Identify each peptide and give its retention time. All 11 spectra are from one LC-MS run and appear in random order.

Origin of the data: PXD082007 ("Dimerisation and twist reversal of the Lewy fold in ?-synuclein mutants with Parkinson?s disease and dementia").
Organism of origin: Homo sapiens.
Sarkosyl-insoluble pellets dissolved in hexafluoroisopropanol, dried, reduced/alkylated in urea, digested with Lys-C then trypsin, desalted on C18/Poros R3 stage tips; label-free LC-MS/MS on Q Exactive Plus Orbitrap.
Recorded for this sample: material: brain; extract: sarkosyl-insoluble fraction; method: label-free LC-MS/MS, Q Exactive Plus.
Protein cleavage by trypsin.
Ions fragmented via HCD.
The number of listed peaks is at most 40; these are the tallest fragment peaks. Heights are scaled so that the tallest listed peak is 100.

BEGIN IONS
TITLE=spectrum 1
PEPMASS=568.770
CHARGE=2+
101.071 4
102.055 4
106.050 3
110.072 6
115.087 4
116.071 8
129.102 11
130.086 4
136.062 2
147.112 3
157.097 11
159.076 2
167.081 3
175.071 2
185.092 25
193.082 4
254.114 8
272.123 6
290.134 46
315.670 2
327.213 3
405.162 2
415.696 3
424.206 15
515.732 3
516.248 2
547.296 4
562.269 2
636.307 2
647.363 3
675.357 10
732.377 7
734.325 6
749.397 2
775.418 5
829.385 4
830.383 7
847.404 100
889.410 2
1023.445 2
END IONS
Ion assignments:
  847.404 b(8)
  290.134 y(3)
  185.092 int(PS)
  424.206 b(8)^2+
  157.097 int(PS-CO)
  675.357 b(6)
  732.377 b(7)
  830.383 b(8)-NH3
  272.123 y(3)-H2O
  193.082 y(2)
  547.296 b(5)
  101.071 Imm-Q
  167.081 int(PS-H2O)
  415.696 b(8)-NH3^2+
  647.363 a(6)
  106.050 y(1)
  327.213 b(3)
  175.071 y(2)-H2O
  516.248 b(10)^2+
  405.162 y(4)
  1023.445 y(10)
Peptide: IGRGYQGDPSS, 99%
RT (min): 17.6

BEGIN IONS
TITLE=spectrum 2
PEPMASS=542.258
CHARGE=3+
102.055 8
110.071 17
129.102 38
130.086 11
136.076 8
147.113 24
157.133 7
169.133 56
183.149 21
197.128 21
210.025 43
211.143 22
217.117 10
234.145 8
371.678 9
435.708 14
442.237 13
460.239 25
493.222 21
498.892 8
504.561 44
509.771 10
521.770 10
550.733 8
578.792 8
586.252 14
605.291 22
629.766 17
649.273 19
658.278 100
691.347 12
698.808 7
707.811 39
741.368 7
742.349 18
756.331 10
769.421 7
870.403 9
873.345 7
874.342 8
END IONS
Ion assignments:
  658.278 y(13)^2+
  169.133 int(PV-CO)
  504.561 y(15)^3+
  707.811 y(14)^2+
  129.102 y(1)-H2O
  147.113 y(1)
  605.291 y(5)
  211.143 b(2)
  493.222 y(9)^2+
  183.149 a(2)
  197.128 int(PV)
  649.273 y(13)-H2O^2+
  742.349 y(6)
  110.071 Imm-H
  629.766 y(12)^2+
  435.708 y(8)^2+
  586.252 y(11)^2+
  130.086 y(1)-NH3
  756.331 y(15)^2+
  371.678 y(6)^2+
  870.403 y(8)
  102.055 Imm-E
  550.733 y(10)^2+
  698.808 y(14)-H2O^2+
Peptide: LPVGSADDGAHSQNEK, 99%
RT (min): 19.6

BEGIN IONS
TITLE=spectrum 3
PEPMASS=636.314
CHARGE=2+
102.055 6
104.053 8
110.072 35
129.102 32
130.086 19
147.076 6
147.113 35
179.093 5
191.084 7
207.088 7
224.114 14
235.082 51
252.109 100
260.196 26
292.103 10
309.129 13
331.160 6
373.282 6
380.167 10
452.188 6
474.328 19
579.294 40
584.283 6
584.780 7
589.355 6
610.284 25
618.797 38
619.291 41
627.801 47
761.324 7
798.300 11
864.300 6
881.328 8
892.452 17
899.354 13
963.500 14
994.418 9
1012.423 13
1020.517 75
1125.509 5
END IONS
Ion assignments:
  252.109 b(2)
  1020.517 y(10)
  235.082 b(2)-NH3
  627.801 precursor-NH3^2+
  579.294 y(11)^2+
  110.072 Imm-H
  147.113 y(1)
  129.102 y(1)-H2O
  260.196 y(2)
  474.328 y(4)
  130.086 y(1)-NH3
  892.452 y(8)
  224.114 a(2)
  963.500 y(9)
  1012.423 b(10)
  899.354 b(9)
  309.129 b(3)
  798.300 b(8)
  380.167 b(4)
  292.103 b(3)-NH3
  994.418 b(10)-H2O
  881.328 b(9)-H2O
  373.282 y(3)
  102.055 Imm-E
  589.355 y(5)
  1125.509 b(11)
Peptide: NHGASSEDTLLK, 99%
RT (min): 29.0

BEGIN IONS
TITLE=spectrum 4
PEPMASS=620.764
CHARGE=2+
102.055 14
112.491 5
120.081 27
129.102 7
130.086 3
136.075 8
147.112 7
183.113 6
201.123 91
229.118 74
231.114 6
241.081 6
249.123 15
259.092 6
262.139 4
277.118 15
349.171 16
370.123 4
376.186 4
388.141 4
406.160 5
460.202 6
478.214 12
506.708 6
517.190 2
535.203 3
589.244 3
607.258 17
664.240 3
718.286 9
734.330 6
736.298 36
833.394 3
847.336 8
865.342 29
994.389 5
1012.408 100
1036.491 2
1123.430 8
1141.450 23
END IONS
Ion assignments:
  1012.408 y(8)
  201.123 a(2)
  229.118 b(2)
  736.298 y(6)
  865.342 y(7)
  120.081 Imm-F
  1141.450 y(9)
  607.258 y(5)
  349.171 y(3)
  249.123 int(EF-CO)
  277.118 int(EF)
  102.055 Imm-E
  478.214 y(4)
  718.286 y(6)-H2O
  1123.430 y(9)-H2O
  847.336 y(7)-H2O
  129.102 y(1)-H2O
  147.112 y(1)
  460.202 y(4)-H2O
  506.708 y(8)^2+
  259.092 int(EE)
  241.081 int(EE-H2O)
  406.160 int(EFE)
  994.389 y(8)-H2O
  262.139 y(2)
  376.186 b(3)
  130.086 y(1)-NH3
  535.203 int(EFEE)
  589.244 y(5)-H2O
Peptide: VEFEEEESDK, 99%
RT (min): 35.6

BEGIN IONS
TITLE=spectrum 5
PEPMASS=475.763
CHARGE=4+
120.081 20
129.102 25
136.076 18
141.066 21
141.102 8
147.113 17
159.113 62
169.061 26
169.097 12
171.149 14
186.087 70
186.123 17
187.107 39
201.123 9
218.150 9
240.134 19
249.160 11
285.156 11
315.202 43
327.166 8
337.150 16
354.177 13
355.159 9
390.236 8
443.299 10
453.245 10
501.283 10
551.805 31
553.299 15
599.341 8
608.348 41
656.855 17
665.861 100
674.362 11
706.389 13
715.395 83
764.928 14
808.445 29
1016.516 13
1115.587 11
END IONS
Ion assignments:
  665.861 y(11)^2+
  715.395 y(12)^2+
  186.087 b(2)
  159.113 int(VS-CO)
  315.202 y(3)
  608.348 y(10)^2+
  187.107 int(VS)
  551.805 y(9)^2+
  808.445 y(14)^2+
  169.061 b(2)-NH3
  129.102 y(1)-H2O
  656.855 y(11)-H2O^2+
  147.113 y(1)
  553.299 b(6)-NH3
  764.928 y(13)^2+
  354.177 b(4)-H2O
  706.389 y(12)-H2O^2+
  169.097 int(PA)
  285.156 b(3)
  501.283 y(8)^2+
  443.299 y(4)
  453.245 b(5)-H2O
  355.159 b(4)-NH3
  201.123 y(2)-NH3
  218.150 y(2)
  141.102 int(PA-CO)
  599.341 y(10)-H2O^2+
Peptide: ANVSVVDLTC[+57.0215]RLEKPAK, 99%
RT (min): 112.8

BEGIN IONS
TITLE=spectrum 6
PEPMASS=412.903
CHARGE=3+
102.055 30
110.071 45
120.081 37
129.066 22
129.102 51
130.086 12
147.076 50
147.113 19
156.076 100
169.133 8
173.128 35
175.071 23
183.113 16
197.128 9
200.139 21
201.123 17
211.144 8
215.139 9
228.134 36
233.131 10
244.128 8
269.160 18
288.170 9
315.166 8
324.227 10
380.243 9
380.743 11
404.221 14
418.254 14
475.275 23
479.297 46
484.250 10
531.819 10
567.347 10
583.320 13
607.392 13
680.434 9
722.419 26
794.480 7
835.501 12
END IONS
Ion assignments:
  156.076 y(1)
  147.076 a(2)
  479.297 y(4)
  110.071 Imm-H
  228.134 int(LN)
  173.128 int(SL-CO)
  722.419 y(6)
  475.275 y(8)^2+
  175.071 b(2)
  200.139 int(LN-CO)
  269.160 y(2)
  201.123 int(SL)
  183.113 int(SL-H2O)
  418.254 y(7)^2+
  607.392 y(5)
  835.501 y(7)
  324.227 int(PLL)
  531.819 y(9)^2+
  315.166 int(SLN)
  211.144 int(PL)
  244.128 int(DK)
Peptide: SSLNLDKPLLH, 99%
RT (min): 95.6

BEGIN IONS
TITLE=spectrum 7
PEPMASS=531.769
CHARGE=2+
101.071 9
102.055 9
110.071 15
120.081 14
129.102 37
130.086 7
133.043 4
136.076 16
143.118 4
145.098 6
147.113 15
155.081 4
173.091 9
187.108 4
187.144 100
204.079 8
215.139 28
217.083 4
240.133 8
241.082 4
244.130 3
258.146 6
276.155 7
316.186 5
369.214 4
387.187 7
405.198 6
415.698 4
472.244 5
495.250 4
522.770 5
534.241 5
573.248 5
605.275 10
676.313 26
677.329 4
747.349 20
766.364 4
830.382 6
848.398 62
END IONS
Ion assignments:
  187.144 a(2)
  848.398 y(8)
  129.102 y(1)-H2O
  215.139 b(2)
  676.313 y(6)
  747.349 y(7)
  147.113 y(1)
  605.275 y(5)
  173.091 int(TA)
  102.055 Imm-E
  130.086 y(1)-NH3
  387.187 y(3)-H2O
  276.155 y(2)
  405.198 y(3)
  258.146 y(2)-H2O
  830.382 y(8)-H2O
  145.098 int(TA-CO)
  534.241 y(4)
  472.244 y(9)-H2O^2+
  316.186 b(3)
  155.081 int(TA-H2O)
  415.698 y(8)-H2O^2+
  369.214 b(4)-H2O
  244.130 int(TAA)
Peptide: TLTAAAEEEK, 99%
RT (min): 24.1

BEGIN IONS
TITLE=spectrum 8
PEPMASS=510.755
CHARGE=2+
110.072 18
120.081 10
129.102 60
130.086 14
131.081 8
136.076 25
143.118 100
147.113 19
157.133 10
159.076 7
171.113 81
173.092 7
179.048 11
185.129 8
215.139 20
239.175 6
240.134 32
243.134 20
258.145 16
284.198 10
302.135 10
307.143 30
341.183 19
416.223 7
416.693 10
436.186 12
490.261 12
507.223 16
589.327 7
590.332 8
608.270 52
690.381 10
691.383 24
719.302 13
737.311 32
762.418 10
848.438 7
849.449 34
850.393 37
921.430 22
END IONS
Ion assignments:
  143.118 a(2)
  171.113 b(2)
  608.270 y(5)
  850.393 y(7)
  737.311 y(6)
  240.134 int(EK-H2O)
  307.143 y(2)
  921.430 y(8)
  243.134 int(LE)
  215.139 int(LE-CO)
  507.223 y(4)
  258.145 int(EK)
  719.302 y(6)-H2O
  436.186 y(3)
  179.048 y(1)
  416.693 y(7)-H2O^2+
  284.198 b(3)
  302.135 int(ETA)
  157.133 int(AL-CO)
  185.129 int(AL)
  173.092 int(TA)
Peptide: VALETAEKC[+57.0215], 99%
RT (min): 29.2

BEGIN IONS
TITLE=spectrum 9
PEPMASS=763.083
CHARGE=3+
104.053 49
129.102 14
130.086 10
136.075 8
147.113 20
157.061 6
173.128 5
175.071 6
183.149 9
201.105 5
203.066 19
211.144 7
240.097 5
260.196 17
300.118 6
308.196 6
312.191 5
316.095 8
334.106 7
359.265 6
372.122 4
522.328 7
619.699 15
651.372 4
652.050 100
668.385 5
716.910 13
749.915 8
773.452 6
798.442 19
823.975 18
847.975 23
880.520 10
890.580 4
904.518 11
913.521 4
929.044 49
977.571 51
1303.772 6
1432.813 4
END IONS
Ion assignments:
  652.050 y(17)^3+
  977.571 y(17)^2+
  104.053 Imm-M
  929.044 y(16)^2+
  147.113 y(1)
  203.066 b(2)
  823.975 y(14)^2+
  260.196 y(2)
  129.102 y(1)-H2O
  716.910 y(12)^2+
  130.086 y(1)-NH3
  880.520 y(15)^2+
  183.149 int(PL-CO)
  136.075 Imm-Y
  316.095 b(3)-H2O
  334.106 b(3)
  522.328 y(4)
  211.144 int(PL)
  175.071 a(2)
  773.452 y(13)^2+
  359.265 y(3)
  308.196 int(PPL)
  1303.772 y(11)
  312.191 int(PLT)
  1432.813 y(12)
  890.580 y(7)
  651.372 int(PPLTLE)
Peptide: SDMPPLTLEGIQDRVLYVLK, 99%
RT (min): 148.4

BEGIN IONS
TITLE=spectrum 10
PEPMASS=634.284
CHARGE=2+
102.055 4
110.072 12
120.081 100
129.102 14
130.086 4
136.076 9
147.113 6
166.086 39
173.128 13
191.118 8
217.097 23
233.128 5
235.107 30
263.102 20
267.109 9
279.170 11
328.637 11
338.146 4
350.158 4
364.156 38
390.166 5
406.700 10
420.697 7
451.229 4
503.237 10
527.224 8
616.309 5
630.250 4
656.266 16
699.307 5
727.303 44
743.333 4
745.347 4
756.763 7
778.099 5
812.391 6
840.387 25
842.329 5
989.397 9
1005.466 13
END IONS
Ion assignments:
  120.081 Imm-F
  727.303 int(PYEHEA)
  166.086 y(1)
  235.107 a(2)
  263.102 b(2)
  656.266 int(PYEHE)
  1005.466 y(8)
  110.072 Imm-H
  279.170 y(2)
  503.237 y(8)^2+
  989.397 b(8)
  136.076 Imm-Y
  267.109 int(EH)
  527.224 int(PYEH)
  616.309 y(5)
  390.166 int(PYE)
  338.146 int(HEA)
  102.055 Imm-E
  745.347 y(6)
  451.229 int(HEAL)
Peptide: FDPYEHEALF, 99%
RT (min): 138.7

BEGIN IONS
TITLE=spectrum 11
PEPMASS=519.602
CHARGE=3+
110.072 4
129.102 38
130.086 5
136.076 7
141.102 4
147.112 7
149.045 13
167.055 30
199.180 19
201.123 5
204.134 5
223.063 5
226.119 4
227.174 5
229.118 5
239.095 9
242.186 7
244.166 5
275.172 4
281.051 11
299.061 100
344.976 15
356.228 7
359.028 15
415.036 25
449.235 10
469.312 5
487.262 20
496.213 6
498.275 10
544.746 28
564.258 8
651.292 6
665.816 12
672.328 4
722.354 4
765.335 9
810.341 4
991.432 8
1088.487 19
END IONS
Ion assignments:
  129.102 y(1)-H2O
  544.746 y(11)^2+
  1088.487 y(11)
  199.180 a(2)
  665.816 y(13)^2+
  449.235 y(5)
  765.335 y(8)
  564.258 y(6)
  991.432 y(10)
  147.112 y(1)
  356.228 int(LKN)
  651.292 y(7)
  496.213 y(10)^2+
  227.174 b(2)
  469.312 b(4)
  204.134 y(2)
  130.086 y(1)-NH3
  722.354 y(14)^2+
  275.172 b(5)-NH3^2+
Peptide: ILKNPPENSDSGTGK, 99%
RT (min): 16.7